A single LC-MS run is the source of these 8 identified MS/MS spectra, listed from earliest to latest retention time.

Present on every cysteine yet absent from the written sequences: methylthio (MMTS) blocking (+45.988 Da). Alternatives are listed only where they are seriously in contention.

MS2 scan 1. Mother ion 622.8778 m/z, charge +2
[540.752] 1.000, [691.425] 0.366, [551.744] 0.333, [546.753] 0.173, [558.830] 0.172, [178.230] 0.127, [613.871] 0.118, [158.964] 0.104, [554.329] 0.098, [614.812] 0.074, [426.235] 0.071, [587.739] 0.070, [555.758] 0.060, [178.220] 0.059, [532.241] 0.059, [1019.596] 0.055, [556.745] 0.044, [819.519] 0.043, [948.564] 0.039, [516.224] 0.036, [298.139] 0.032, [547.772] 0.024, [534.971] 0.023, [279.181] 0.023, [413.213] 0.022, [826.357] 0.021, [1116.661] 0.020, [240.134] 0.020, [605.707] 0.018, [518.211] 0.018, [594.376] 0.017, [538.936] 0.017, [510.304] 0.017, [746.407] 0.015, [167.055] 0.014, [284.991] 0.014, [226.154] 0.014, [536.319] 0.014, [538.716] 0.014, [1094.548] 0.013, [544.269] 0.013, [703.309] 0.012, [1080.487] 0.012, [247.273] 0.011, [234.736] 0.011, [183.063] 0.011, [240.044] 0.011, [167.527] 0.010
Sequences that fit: {"KPAEKPPPKPR": 0.99}
Mods: none
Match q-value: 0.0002
From protein: Hepatoma-derived growth factor-related protein 2 (Hdgfl2, Q3UMU9)
Position in protein: 280-290
Species: Mus musculus
Order not shown by the fragments: P7-R11
Annotated peaks:
[540.752] 1.000 <unknown>, [691.425] 0.366 <y6>, [551.744] 0.333 <unknown>, [546.753] 0.173 <unknown>, [558.830] 0.172 <y10^2+>, [178.230] 0.127 <unknown>, [613.871] 0.118 <prec-H2O^2+>, [158.964] 0.104 <unknown>, [554.329] 0.098 <b5>, [614.812] 0.074 <unknown>, [426.235] 0.071 <b4>, [587.739] 0.070 <unknown>, [555.758] 0.060 <unknown>, [178.220] 0.059 <unknown>, [532.241] 0.059 <unknown>, [1019.596] 0.055 <y9>, [556.745] 0.044 <unknown>, [819.519] 0.043 <y7>, [948.564] 0.039 <y8>, [516.224] 0.036 <unknown>, [298.139] 0.032 <int PAE>, [547.772] 0.024 <unknown>, [534.971] 0.023 <unknown>, [279.181] 0.023 <b3-H2O>, [413.213] 0.022 <unknown>, [826.357] 0.021 <unknown>, [1116.661] 0.020 <y10>, [240.134] 0.020 <unknown>, [605.707] 0.018 <unknown>, [518.211] 0.018 <unknown>, [594.376] 0.017 <y5>, [538.936] 0.017 <unknown>, [510.304] 0.017 <y9^2+>, [746.407] 0.015 <unknown>, [167.055] 0.014 <unknown>, [284.991] 0.014 <unknown>, [226.154] 0.014 <b2>, [536.319] 0.014 <b5-H2O>, [538.716] 0.014 <unknown>, [1094.548] 0.013 <unknown>, [544.269] 0.013 <unknown>, [703.309] 0.012 <unknown>, [1080.487] 0.012 <unknown>, [247.273] 0.011 <unknown>, [234.736] 0.011 <unknown>, [183.063] 0.011 <unknown>, [240.044] 0.011 <unknown>, [167.527] 0.010 <unknown>

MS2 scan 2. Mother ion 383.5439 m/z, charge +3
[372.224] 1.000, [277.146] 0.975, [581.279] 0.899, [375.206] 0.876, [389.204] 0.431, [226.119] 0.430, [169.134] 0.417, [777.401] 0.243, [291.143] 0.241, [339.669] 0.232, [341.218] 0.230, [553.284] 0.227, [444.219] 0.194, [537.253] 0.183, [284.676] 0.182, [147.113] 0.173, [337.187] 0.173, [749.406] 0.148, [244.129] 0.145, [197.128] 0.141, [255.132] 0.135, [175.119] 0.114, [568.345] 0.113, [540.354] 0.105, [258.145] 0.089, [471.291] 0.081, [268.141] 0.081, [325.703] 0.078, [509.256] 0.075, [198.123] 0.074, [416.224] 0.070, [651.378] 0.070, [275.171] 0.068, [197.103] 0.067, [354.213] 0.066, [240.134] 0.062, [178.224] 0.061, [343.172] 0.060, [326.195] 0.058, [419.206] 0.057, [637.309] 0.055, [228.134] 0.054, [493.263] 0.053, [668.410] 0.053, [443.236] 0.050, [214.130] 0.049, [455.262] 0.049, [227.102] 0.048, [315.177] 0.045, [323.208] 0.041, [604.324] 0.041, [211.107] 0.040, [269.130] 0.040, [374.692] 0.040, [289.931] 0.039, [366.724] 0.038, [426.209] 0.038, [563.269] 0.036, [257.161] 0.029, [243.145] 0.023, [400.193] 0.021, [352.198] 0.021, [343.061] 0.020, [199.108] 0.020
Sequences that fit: {"GRETHPVPQK": 0.99}
Mods: none
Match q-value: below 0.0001
From protein: Chromobox protein homolog 2 (Cbx2, P30658)
Position in protein: 137-146
Species: Mus musculus
Order not shown by the fragments: G1-R2
Annotated peaks:
[372.224] 1.000 <y3>, [277.146] 0.975 <unknown>, [581.279] 0.899 <b5>, [375.206] 0.876 <unknown>, [389.204] 0.431 <b7^2+>, [226.119] 0.430 <int PQ>, [169.134] 0.417 <int PV-CO>, [777.401] 0.243 <b7>, [291.143] 0.241 <b5^2+>, [339.669] 0.232 <b6^2+>, [341.218] 0.230 <unknown>, [553.284] 0.227 <a5>, [444.219] 0.194 <b4>, [537.253] 0.183 <unknown>, [284.676] 0.182 <y5^2+>, [147.113] 0.173 <y1>, [337.187] 0.173 <unknown>, [749.406] 0.148 <a7>, [244.129] 0.145 <unknown>, [197.128] 0.141 <int PV>, [255.132] 0.135 <unknown>, [175.119] 0.114 <unknown>, [568.345] 0.113 <y5>, [540.354] 0.105 <unknown>, [258.145] 0.089 <y2-NH3>, [471.291] 0.081 <y4>, [268.141] 0.081 <unknown>, [325.703] 0.078 <unknown>, [509.256] 0.075 <unknown>, [198.123] 0.074 <int PQ-CO>, [416.224] 0.070 <a4>, [651.378] 0.070 <unknown>, [275.171] 0.068 <y2>, [197.103] 0.067 <b2-NH3>, [354.213] 0.066 <y3-H2O>, [240.134] 0.062 <unknown>, [178.224] 0.061 <unknown>, [343.172] 0.060 <b3>, [326.195] 0.058 <unknown>, [419.206] 0.057 <unknown>, [637.309] 0.055 <unknown>, [228.134] 0.054 <unknown>, [493.263] 0.053 <unknown>, [668.410] 0.053 <unknown>, [443.236] 0.050 <unknown>, [214.130] 0.049 <b2>, [455.262] 0.049 <unknown>, [227.102] 0.048 <unknown>, [315.177] 0.045 <a3>, [323.208] 0.041 <unknown>, [604.324] 0.041 <unknown>, [211.107] 0.040 <unknown>, [269.130] 0.040 <unknown>, [374.692] 0.040 <unknown>, [289.931] 0.039 <unknown>, [366.724] 0.038 <unknown>, [426.209] 0.038 <b4-H2O>, [563.269] 0.036 <b5-H2O>, [257.161] 0.029 <y2-H2O>, [243.145] 0.023 <unknown>, [400.193] 0.021 <unknown>, [352.198] 0.021 <unknown>, [343.061] 0.020 <unknown>, [199.108] 0.020 <unknown>

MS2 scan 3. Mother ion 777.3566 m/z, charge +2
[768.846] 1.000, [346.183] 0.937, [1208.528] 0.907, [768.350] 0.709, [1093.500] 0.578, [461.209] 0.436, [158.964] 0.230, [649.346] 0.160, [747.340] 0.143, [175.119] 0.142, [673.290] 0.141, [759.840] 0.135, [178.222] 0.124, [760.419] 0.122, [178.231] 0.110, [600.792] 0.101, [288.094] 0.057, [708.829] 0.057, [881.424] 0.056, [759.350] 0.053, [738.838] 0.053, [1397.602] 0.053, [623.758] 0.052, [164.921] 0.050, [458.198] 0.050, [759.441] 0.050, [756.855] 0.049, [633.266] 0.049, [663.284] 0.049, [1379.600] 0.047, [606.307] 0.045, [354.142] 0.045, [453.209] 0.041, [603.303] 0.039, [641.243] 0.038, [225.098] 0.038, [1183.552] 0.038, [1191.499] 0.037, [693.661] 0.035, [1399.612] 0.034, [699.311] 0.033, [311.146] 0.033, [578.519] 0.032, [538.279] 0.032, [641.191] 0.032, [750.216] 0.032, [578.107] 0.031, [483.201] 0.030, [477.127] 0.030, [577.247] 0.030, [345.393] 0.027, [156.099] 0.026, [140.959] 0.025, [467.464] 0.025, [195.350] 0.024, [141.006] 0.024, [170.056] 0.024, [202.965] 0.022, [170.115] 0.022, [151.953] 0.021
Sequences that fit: {"HSEVSGQRPDDGNR": 0.99}
Mods: none
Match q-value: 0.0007
From protein: Little elongation complex subunit 1 (Ice1, E9Q286)
Position in protein: 302-315
Species: Mus musculus
Order not shown by the fragments: S5-R8, P9-D10, G12-N13
Annotated peaks:
[768.846] 1.000 <prec-NH3^2+>, [346.183] 0.937 <y3>, [1208.528] 0.907 <b11>, [768.350] 0.709 <prec-H2O^2+>, [1093.500] 0.578 <b10>, [461.209] 0.436 <y4>, [158.964] 0.230 <unknown>, [649.346] 0.160 <unknown>, [747.340] 0.143 <unknown>, [175.119] 0.142 <y1>, [673.290] 0.141 <y6>, [759.840] 0.135 <unknown>, [178.222] 0.124 <unknown>, [760.419] 0.122 <unknown>, [178.231] 0.110 <unknown>, [600.792] 0.101 <y11^2+>, [288.094] 0.057 <unknown>, [708.829] 0.057 <y13^2+>, [881.424] 0.056 <b8>, [759.350] 0.053 <unknown>, [738.838] 0.053 <unknown>, [1397.602] 0.053 <unknown>, [623.758] 0.052 <unknown>, [164.921] 0.050 <unknown>, [458.198] 0.050 <unknown>, [759.441] 0.050 <unknown>, [756.855] 0.049 <unknown>, [633.266] 0.049 <unknown>, [663.284] 0.049 <unknown>, [1379.600] 0.047 <b13>, [606.307] 0.045 <unknown>, [354.142] 0.045 <b3>, [453.209] 0.041 <b4>, [603.303] 0.039 <unknown>, [641.243] 0.038 <unknown>, [225.098] 0.038 <b2>, [1183.552] 0.038 <y11-NH3>, [1191.499] 0.037 <b11-NH3>, [693.661] 0.035 <unknown>, [1399.612] 0.034 <y13-NH3>, [699.311] 0.033 <unknown>, [311.146] 0.033 <unknown>, [578.519] 0.032 <unknown>, [538.279] 0.032 <unknown>, [641.191] 0.032 <unknown>, [750.216] 0.032 <unknown>, [578.107] 0.031 <unknown>, [483.201] 0.030 <unknown>, [477.127] 0.030 <unknown>, [577.247] 0.030 <unknown>, [345.393] 0.027 <unknown>, [156.099] 0.026 <unknown>, [140.959] 0.025 <unknown>, [467.464] 0.025 <unknown>, [195.350] 0.024 <unknown>, [141.006] 0.024 <unknown>, [170.056] 0.024 <unknown>, [202.965] 0.022 <unknown>, [170.115] 0.022 <unknown>, [151.953] 0.021 <unknown>

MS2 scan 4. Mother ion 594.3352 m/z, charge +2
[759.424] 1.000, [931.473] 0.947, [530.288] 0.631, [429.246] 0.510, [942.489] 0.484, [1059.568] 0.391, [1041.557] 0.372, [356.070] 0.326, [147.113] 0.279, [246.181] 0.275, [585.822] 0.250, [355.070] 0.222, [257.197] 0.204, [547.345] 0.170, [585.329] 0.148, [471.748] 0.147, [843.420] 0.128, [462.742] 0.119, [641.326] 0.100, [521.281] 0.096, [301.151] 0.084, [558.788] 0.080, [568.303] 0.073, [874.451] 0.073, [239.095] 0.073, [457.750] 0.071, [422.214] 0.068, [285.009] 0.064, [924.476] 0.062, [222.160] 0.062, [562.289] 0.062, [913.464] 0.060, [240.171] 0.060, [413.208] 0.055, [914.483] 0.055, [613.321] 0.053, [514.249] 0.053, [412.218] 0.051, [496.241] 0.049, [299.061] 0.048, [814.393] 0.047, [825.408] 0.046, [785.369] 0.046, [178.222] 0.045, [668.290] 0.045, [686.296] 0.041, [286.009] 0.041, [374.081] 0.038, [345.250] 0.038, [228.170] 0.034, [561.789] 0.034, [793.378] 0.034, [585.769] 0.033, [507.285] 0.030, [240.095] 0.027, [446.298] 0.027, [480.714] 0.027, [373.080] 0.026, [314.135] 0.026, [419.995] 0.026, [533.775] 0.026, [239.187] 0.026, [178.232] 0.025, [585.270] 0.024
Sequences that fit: {"KKGDPDTTVVK": 0.99}
Mods: none
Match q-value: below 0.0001
From protein: DNA topoisomerase 2-beta (Top2b, Q64511)
Position in protein: 1249-1259
Species: Mus musculus
Order not shown by the fragments: P5-D6
Annotated peaks:
[759.424] 1.000 <y7>, [931.473] 0.947 <y9>, [530.288] 0.631 <y10^2+>, [429.246] 0.510 <b4>, [942.489] 0.484 <b9>, [1059.568] 0.391 <y10>, [1041.557] 0.372 <b10>, [356.070] 0.326 <unknown>, [147.113] 0.279 <y1>, [246.181] 0.275 <y2>, [585.822] 0.250 <prec-NH3^2+>, [355.070] 0.222 <unknown>, [257.197] 0.204 <b2>, [547.345] 0.170 <y5>, [585.329] 0.148 <prec-H2O^2+>, [471.748] 0.147 <b9^2+>, [843.420] 0.128 <b8>, [462.742] 0.119 <b9-H2O^2+>, [641.326] 0.100 <b6>, [521.281] 0.096 <b10^2+>, [301.151] 0.084 <int KGD>, [558.788] 0.080 <unknown>, [568.303] 0.073 <unknown>, [874.451] 0.073 <y8>, [239.095] 0.073 <unknown>, [457.750] 0.071 <unknown>, [422.214] 0.068 <b8^2+>, [285.009] 0.064 <unknown>, [924.476] 0.062 <b9-H2O>, [222.160] 0.062 <unknown>, [562.289] 0.062 <unknown>, [913.464] 0.060 <y9-H2O>, [240.171] 0.060 <b2-NH3>, [413.208] 0.055 <b8-H2O^2+>, [914.483] 0.055 <unknown>, [613.321] 0.053 <int PDTTVV>, [514.249] 0.053 <int PDTTV>, [412.218] 0.051 <b4-NH3>, [496.241] 0.049 <unknown>, [299.061] 0.048 <unknown>, [814.393] 0.047 <unknown>, [825.408] 0.046 <b8-H2O>, [785.369] 0.046 <unknown>, [178.222] 0.045 <unknown>, [668.290] 0.045 <unknown>, [686.296] 0.041 <unknown>, [286.009] 0.041 <unknown>, [374.081] 0.038 <unknown>, [345.250] 0.038 <y3>, [228.170] 0.034 <y2-H2O>, [561.789] 0.034 <unknown>, [793.378] 0.034 <unknown>, [585.769] 0.033 <unknown>, [507.285] 0.030 <unknown>, [240.095] 0.027 <unknown>, [446.298] 0.027 <y4>, [480.714] 0.027 <unknown>, [373.080] 0.026 <unknown>, [314.135] 0.026 <int PDT>, [419.995] 0.026 <unknown>, [533.775] 0.026 <unknown>, [239.187] 0.026 <b2-H2O>, [178.232] 0.025 <unknown>, [585.270] 0.024 <unknown>

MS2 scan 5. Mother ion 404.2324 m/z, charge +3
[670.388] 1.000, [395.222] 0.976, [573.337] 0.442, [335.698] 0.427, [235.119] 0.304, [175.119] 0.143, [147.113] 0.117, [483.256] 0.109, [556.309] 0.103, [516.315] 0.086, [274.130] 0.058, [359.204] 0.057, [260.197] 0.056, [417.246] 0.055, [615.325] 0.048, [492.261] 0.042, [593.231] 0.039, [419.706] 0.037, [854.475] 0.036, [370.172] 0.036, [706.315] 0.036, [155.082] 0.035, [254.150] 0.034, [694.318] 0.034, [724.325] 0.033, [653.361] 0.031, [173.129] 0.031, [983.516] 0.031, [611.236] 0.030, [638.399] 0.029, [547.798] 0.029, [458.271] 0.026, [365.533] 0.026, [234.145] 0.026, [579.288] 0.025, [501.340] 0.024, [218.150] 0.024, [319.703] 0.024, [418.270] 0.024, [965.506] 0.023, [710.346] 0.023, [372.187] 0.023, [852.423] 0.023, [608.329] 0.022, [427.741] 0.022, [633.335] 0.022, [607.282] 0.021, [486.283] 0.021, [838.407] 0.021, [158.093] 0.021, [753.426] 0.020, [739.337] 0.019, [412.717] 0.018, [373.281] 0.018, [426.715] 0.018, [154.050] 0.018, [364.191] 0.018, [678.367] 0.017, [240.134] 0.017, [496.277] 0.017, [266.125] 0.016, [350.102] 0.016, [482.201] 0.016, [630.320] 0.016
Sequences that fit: {"VKETDHQILK": 0.90}
Mods: none
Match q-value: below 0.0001
From protein: Kinesin-like protein KIF20B (Kif20b, Q80WE4)
Position in protein: 1756-1765
Species: Mus musculus
Order not shown by the fragments: none
Annotated peaks:
[670.388] 1.000 <unknown>, [395.222] 0.976 <unknown>, [573.337] 0.442 <unknown>, [335.698] 0.427 <unknown>, [235.119] 0.304 <unknown>, [175.119] 0.143 <unknown>, [147.113] 0.117 <y1>, [483.256] 0.109 <y8-H2O^2+>, [556.309] 0.103 <y9^2+>, [516.315] 0.086 <unknown>, [274.130] 0.058 <unknown>, [359.204] 0.057 <unknown>, [260.197] 0.056 <y2>, [417.246] 0.055 <unknown>, [615.325] 0.048 <unknown>, [492.261] 0.042 <y8^2+>, [593.231] 0.039 <unknown>, [419.706] 0.037 <b7^2+>, [854.475] 0.036 <y7>, [370.172] 0.036 <unknown>, [706.315] 0.036 <unknown>, [155.082] 0.035 <unknown>, [254.150] 0.034 <unknown>, [694.318] 0.034 <unknown>, [724.325] 0.033 <unknown>, [653.361] 0.031 <unknown>, [173.129] 0.031 <unknown>, [983.516] 0.031 <y8>, [611.236] 0.030 <unknown>, [638.399] 0.029 <y5>, [547.798] 0.029 <y9-NH3^2+>, [458.271] 0.026 <unknown>, [365.533] 0.026 <unknown>, [234.145] 0.026 <unknown>, [579.288] 0.025 <unknown>, [501.340] 0.024 <y4>, [218.150] 0.024 <unknown>, [319.703] 0.024 <y5^2+>, [418.270] 0.024 <unknown>, [965.506] 0.023 <y8-H2O>, [710.346] 0.023 <b6>, [372.187] 0.023 <unknown>, [852.423] 0.023 <unknown>, [608.329] 0.022 <unknown>, [427.741] 0.022 <y7^2+>, [633.335] 0.022 <unknown>, [607.282] 0.021 <unknown>, [486.283] 0.021 <unknown>, [838.407] 0.021 <b7>, [158.093] 0.021 <unknown>, [753.426] 0.020 <y6>, [739.337] 0.019 <unknown>, [412.717] 0.018 <unknown>, [373.281] 0.018 <y3>, [426.715] 0.018 <unknown>, [154.050] 0.018 <unknown>, [364.191] 0.018 <unknown>, [678.367] 0.017 <unknown>, [240.134] 0.017 <unknown>, [496.277] 0.017 <unknown>, [266.125] 0.016 <unknown>, [350.102] 0.016 <unknown>, [482.201] 0.016 <unknown>, [630.320] 0.016 <unknown>

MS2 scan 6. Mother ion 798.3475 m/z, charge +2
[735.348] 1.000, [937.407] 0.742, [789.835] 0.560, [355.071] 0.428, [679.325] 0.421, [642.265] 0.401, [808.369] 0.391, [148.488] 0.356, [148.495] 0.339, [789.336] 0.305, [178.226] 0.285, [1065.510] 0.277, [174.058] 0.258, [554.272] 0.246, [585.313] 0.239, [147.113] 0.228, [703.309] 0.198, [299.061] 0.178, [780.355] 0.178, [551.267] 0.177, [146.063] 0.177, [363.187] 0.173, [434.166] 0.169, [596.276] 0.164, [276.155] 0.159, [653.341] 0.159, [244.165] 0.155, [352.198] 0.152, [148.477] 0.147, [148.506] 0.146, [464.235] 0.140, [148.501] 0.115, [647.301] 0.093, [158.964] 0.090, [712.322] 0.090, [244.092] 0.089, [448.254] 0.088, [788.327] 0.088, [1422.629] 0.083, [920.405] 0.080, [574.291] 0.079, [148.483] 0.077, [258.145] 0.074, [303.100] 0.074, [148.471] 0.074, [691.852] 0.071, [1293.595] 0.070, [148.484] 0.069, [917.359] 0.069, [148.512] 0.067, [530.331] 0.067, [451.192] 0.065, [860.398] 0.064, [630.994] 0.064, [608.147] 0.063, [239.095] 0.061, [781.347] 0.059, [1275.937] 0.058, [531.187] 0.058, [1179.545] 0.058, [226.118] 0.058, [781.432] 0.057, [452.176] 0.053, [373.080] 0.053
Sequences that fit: {"[+42.0106]-MENNKEEGASTSEK": 0.99}
Mods: acetylation on the N-terminus
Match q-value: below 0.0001
From protein: Transcriptional regulator ATRX (Atrx, Q61687)
Position in protein: 57-70
Species: Mus musculus
Order not shown by the fragments: G8-A9
Annotated peaks:
[735.348] 1.000 <unknown>, [937.407] 0.742 <y9>, [789.835] 0.560 <prec-NH3^2+>, [355.071] 0.428 <unknown>, [679.325] 0.421 <y7>, [642.265] 0.401 <unknown>, [808.369] 0.391 <y8>, [148.488] 0.356 <unknown>, [148.495] 0.339 <unknown>, [789.336] 0.305 <prec-H2O^2+>, [178.226] 0.285 <unknown>, [1065.510] 0.277 <y10>, [174.058] 0.258 <b1>, [554.272] 0.246 <unknown>, [585.313] 0.239 <unknown>, [147.113] 0.228 <y1>, [703.309] 0.198 <y13-NH3^2+>, [299.061] 0.178 <unknown>, [780.355] 0.178 <unknown>, [551.267] 0.177 <y5>, [146.063] 0.177 <a1>, [363.187] 0.173 <y3>, [434.166] 0.169 <unknown>, [596.276] 0.164 <unknown>, [276.155] 0.159 <y2>, [653.341] 0.159 <unknown>, [244.165] 0.155 <unknown>, [352.198] 0.152 <unknown>, [148.477] 0.147 <unknown>, [148.506] 0.146 <unknown>, [464.235] 0.140 <y4>, [148.501] 0.115 <unknown>, [647.301] 0.093 <y12^2+>, [158.964] 0.090 <unknown>, [712.322] 0.090 <unknown>, [244.092] 0.089 <int EN>, [448.254] 0.088 <unknown>, [788.327] 0.088 <b6>, [1422.629] 0.083 <y13>, [920.405] 0.080 <unknown>, [574.291] 0.079 <unknown>, [148.483] 0.077 <unknown>, [258.145] 0.074 <y2-H2O>, [303.100] 0.074 <b2>, [148.471] 0.074 <unknown>, [691.852] 0.071 <unknown>, [1293.595] 0.070 <y12>, [148.484] 0.069 <unknown>, [917.359] 0.069 <b7>, [148.512] 0.067 <unknown>, [530.331] 0.067 <unknown>, [451.192] 0.065 <unknown>, [860.398] 0.064 <unknown>, [630.994] 0.064 <unknown>, [608.147] 0.063 <unknown>, [239.095] 0.061 <unknown>, [781.347] 0.059 <unknown>, [1275.937] 0.058 <unknown>, [531.187] 0.058 <b4>, [1179.545] 0.058 <y11>, [226.118] 0.058 <unknown>, [781.432] 0.057 <unknown>, [452.176] 0.053 <unknown>, [373.080] 0.053 <unknown>

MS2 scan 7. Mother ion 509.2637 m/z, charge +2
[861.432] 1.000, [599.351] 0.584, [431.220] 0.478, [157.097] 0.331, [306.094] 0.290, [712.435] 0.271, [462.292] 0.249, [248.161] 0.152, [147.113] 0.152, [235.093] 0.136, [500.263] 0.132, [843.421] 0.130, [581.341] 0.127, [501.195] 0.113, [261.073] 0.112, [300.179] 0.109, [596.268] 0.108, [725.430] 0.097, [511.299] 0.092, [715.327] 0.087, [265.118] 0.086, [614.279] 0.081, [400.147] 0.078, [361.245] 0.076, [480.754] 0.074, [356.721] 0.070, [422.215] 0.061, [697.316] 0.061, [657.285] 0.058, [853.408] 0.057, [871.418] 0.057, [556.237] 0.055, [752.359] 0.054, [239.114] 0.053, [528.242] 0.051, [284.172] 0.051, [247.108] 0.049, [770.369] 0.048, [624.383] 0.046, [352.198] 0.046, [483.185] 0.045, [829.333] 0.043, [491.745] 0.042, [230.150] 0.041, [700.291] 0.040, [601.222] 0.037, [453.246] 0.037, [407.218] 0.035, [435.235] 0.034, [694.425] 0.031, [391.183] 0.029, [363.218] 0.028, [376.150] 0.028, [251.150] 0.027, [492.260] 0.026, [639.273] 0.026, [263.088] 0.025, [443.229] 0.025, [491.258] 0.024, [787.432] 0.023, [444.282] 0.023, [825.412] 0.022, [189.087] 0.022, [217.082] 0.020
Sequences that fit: {"GVCIHTLTK": 0.99}
Mods: only the fixed ones
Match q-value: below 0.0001
From protein: F-box-like/WD repeat-containing protein TBL1X (Tbl1x, Q9QXE7)
Position in protein: 445-453
Species: Mus musculus
Order not shown by the fragments: none
Annotated peaks:
[861.432] 1.000 <y7>, [599.351] 0.584 <y5>, [431.220] 0.478 <y7^2+>, [157.097] 0.331 <b2>, [306.094] 0.290 <b3>, [712.435] 0.271 <y6>, [462.292] 0.249 <y4>, [248.161] 0.152 <y2>, [147.113] 0.152 <y1>, [235.093] 0.136 <int CI-CO>, [500.263] 0.132 <prec-H2O^2+>, [843.421] 0.130 <y7-H2O>, [581.341] 0.127 <y5-H2O>, [501.195] 0.113 <int CIHT>, [261.073] 0.112 <unknown>, [300.179] 0.109 <y5^2+>, [596.268] 0.108 <unknown>, [725.430] 0.097 <unknown>, [511.299] 0.092 <unknown>, [715.327] 0.087 <unknown>, [265.118] 0.086 <unknown>, [614.279] 0.081 <unknown>, [400.147] 0.078 <int CIH>, [361.245] 0.076 <y3>, [480.754] 0.074 <y8^2+>, [356.721] 0.070 <y6^2+>, [422.215] 0.061 <y7-H2O^2+>, [697.316] 0.061 <unknown>, [657.285] 0.058 <b6>, [853.408] 0.057 <b8-H2O>, [871.418] 0.057 <b8>, [556.237] 0.055 <b5>, [752.359] 0.054 <b7-H2O>, [239.114] 0.053 <int HT>, [528.242] 0.051 <a5>, [284.172] 0.051 <unknown>, [247.108] 0.049 <unknown>, [770.369] 0.048 <b7>, [624.383] 0.046 <unknown>, [352.198] 0.046 <int IHT>, [483.185] 0.045 <unknown>, [829.333] 0.043 <unknown>, [491.745] 0.042 <unknown>, [230.150] 0.041 <y2-H2O>, [700.291] 0.040 <unknown>, [601.222] 0.037 <unknown>, [453.246] 0.037 <int HTLT>, [407.218] 0.035 <unknown>, [435.235] 0.034 <unknown>, [694.425] 0.031 <y6-H2O>, [391.183] 0.029 <unknown>, [363.218] 0.028 <unknown>, [376.150] 0.028 <unknown>, [251.150] 0.027 <int IH>, [492.260] 0.026 <unknown>, [639.273] 0.026 <b6-H2O>, [263.088] 0.025 <int CI>, [443.229] 0.025 <unknown>, [491.258] 0.024 <unknown>, [787.432] 0.023 <unknown>, [444.282] 0.023 <y4-H2O>, [825.412] 0.022 <unknown>, [189.087] 0.022 <unknown>, [217.082] 0.020 <unknown>

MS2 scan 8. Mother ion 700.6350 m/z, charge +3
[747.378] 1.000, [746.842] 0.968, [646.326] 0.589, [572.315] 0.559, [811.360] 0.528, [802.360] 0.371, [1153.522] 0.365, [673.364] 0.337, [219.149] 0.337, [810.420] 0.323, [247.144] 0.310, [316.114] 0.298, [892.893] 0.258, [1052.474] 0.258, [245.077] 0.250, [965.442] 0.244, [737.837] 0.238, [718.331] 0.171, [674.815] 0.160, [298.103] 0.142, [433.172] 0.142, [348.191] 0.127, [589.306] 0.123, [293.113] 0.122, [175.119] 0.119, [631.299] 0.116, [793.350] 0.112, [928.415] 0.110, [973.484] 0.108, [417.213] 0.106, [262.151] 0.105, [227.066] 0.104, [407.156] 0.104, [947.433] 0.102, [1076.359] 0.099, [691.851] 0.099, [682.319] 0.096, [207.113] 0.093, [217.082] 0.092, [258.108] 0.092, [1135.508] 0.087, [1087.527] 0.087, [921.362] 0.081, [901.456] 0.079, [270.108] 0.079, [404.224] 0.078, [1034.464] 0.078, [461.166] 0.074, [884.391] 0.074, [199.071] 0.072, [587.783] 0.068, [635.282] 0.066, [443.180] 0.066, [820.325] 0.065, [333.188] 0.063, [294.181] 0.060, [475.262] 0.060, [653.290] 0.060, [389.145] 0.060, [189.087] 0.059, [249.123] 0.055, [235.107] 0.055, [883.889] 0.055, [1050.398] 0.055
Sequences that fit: {"EDAYEGSSSSNYHTPNVSR": 0.99}
Mods: none
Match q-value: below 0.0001
From protein: Paternally-expressed gene 3 protein (Peg3, Q3URU2)
Position in protein: 765-783
Species: Mus musculus
Order not shown by the fragments: E1-D2, N16-V17
Annotated peaks:
[747.378] 1.000 <unknown>, [746.842] 0.968 <y14^2+>, [646.326] 0.589 <unknown>, [572.315] 0.559 <y5>, [811.360] 0.528 <y15^2+>, [802.360] 0.371 <y15-H2O^2+>, [1153.522] 0.365 <unknown>, [673.364] 0.337 <y6>, [219.149] 0.337 <unknown>, [810.420] 0.323 <y7>, [247.144] 0.310 <unknown>, [316.114] 0.298 <b3>, [892.893] 0.258 <y16^2+>, [1052.474] 0.258 <unknown>, [245.077] 0.250 <b2>, [965.442] 0.244 <unknown>, [737.837] 0.238 <y14-H2O^2+>, [718.331] 0.171 <y13^2+>, [674.815] 0.160 <y12^2+>, [298.103] 0.142 <b3-H2O>, [433.172] 0.142 <unknown>, [348.191] 0.127 <unknown>, [589.306] 0.123 <unknown>, [293.113] 0.122 <int YE>, [175.119] 0.119 <y1>, [631.299] 0.116 <y11^2+>, [793.350] 0.112 <unknown>, [928.415] 0.110 <y17^2+>, [973.484] 0.108 <y8>, [417.213] 0.106 <unknown>, [262.151] 0.105 <y2>, [227.066] 0.104 <b2-H2O>, [407.156] 0.104 <unknown>, [947.433] 0.102 <unknown>, [1076.359] 0.099 <unknown>, [691.851] 0.099 <unknown>, [682.319] 0.096 <unknown>, [207.113] 0.093 <int AY-CO>, [217.082] 0.092 <a2>, [258.108] 0.092 <unknown>, [1135.508] 0.087 <unknown>, [1087.527] 0.087 <y9>, [921.362] 0.081 <unknown>, [901.456] 0.079 <unknown>, [270.108] 0.079 <unknown>, [404.224] 0.078 <unknown>, [1034.464] 0.078 <unknown>, [461.166] 0.074 <b4-H2O>, [884.391] 0.074 <y16-H2O^2+ isotope>, [199.071] 0.072 <unknown>, [587.783] 0.068 <y10^2+>, [635.282] 0.066 <unknown>, [443.180] 0.066 <unknown>, [820.325] 0.065 <unknown>, [333.188] 0.063 <unknown>, [294.181] 0.060 <unknown>, [475.262] 0.060 <y4>, [653.290] 0.060 <unknown>, [389.145] 0.060 <unknown>, [189.087] 0.059 <unknown>, [249.123] 0.055 <unknown>, [235.107] 0.055 <int AY>, [883.889] 0.055 <y16-H2O^2+>, [1050.398] 0.055 <unknown>

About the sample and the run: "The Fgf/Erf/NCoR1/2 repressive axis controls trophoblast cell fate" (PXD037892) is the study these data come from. Derived from Mus musculus. The sample was digested using trypsin. The data were collected using HCD fragmentation.